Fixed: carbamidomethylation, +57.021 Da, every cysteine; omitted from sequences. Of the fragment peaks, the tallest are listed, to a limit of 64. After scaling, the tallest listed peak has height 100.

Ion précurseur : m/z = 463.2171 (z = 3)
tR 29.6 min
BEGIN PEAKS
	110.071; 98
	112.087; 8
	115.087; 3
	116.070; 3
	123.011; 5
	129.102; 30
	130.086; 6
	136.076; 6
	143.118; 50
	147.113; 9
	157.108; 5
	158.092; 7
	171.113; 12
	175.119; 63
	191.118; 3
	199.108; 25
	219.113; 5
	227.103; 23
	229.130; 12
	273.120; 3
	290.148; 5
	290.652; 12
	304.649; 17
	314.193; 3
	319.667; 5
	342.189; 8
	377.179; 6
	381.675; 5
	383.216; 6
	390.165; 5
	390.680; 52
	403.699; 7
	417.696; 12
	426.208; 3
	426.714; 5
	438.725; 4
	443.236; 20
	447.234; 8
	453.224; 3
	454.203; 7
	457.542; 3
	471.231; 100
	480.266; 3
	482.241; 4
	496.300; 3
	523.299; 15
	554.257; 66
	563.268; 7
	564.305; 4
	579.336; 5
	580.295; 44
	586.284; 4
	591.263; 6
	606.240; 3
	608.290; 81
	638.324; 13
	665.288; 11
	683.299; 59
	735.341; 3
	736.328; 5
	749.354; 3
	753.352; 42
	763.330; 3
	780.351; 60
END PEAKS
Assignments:
110.071  imm. H
112.087  imm. R-NH3
136.076  imm. Y
157.108  y1-H2O
158.092  y1-NH3
175.119  y1
199.108  int. PE-CO
227.103  int. PE
273.120  y2-NH3
290.148  y2
304.649  b5^2+
314.193  a3
342.189  b3
381.675  y6-H2O^2+
390.165  int. PEY
390.680  y6^2+
417.696  b7^2+
443.236  a4
453.224  b4-H2O
454.203  b4-NH3
457.542  precursor-NH3^3+
471.231  b4
554.257  y4
580.295  a5
591.263  b5-NH3
606.240  int. PEYTD
608.290  b5
665.288  y5-H2O
683.299  y5
763.330  y6-NH3
780.351  y6
First choice: RNAEHPEYTDR
Match confidence: 99%
Mods: none
Precursor error: +1.3 ppm
Matched intensity: 73%
Backbone bonds with an ion: 7 of 10
Measured neutral mass: 1386.629 Da

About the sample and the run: Cleaved with trypsin. Peptides were fragmented with HCD and the spectra were recorded on Orbitrap Exploris 480.